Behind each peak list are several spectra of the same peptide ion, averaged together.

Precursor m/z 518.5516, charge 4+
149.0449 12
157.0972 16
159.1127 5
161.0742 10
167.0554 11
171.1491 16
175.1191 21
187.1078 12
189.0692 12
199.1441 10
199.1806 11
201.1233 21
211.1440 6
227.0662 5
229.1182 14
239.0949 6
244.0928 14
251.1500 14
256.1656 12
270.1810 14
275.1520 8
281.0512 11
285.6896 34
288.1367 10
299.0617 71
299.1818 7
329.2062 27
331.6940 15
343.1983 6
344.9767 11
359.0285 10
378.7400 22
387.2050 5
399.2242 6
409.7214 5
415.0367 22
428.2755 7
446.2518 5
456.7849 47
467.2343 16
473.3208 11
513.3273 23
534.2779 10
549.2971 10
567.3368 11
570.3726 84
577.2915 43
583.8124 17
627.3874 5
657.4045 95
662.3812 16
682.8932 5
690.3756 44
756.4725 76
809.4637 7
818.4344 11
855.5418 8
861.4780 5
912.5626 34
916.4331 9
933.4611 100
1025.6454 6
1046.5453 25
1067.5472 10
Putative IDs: {"AARFMLQDLLGVVSPGLKR": "confident, 99%"}
Chemical formula: C93H159N27O24S; Calculated mass: 2070.1772 Da; Explained intensity: 75%; Bond coverage: 14 of 18; Source protein: Peptide transporter CstA (cstA, P15078)
Peak identities:
- 157.0972: internal GV
- 159.1127: internal VS-CO
- 171.1491: internal VV-CO
- 175.1191: y1
- 187.1078: internal VS
- 199.1441: internal VV
- 201.1233: internal DL-CO
- 229.1182: internal DL
- 244.0928: internal QD
- 256.1656: internal GVV
- 270.1810: internal LGV
- 285.6896: y5(2+)
- 299.1818: b3
- 329.2062: y6(2+)
- 343.1983: internal GVVS
- 378.7400: y7(2+)
- 399.2242: internal DLLG
- 409.7214: b7(2+)
- 428.2755: y8(2+)
- 446.2518: b4
- 456.7849: y9(2+)
- 467.2343: b8(2+)
- 473.3208: y4
- 513.3273: y10(2+)
- 549.2971: a5
- 570.3726: y5
- 577.2915: b5
- 627.3874: y12(2+)
- 657.4045: y6
- 662.3812: a6
- 682.8932: y13-NH3(2+)
- 690.3756: b6
- 756.4725: y7
- 818.4344: b7
- 855.5418: y8
- 912.5626: y9
- 916.4331: b8-NH3
- 933.4611: b8
- 1025.6454: y10
- 1046.5453: b9

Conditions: Species of origin: Escherichia coli. Peptides were fragmented with HCD.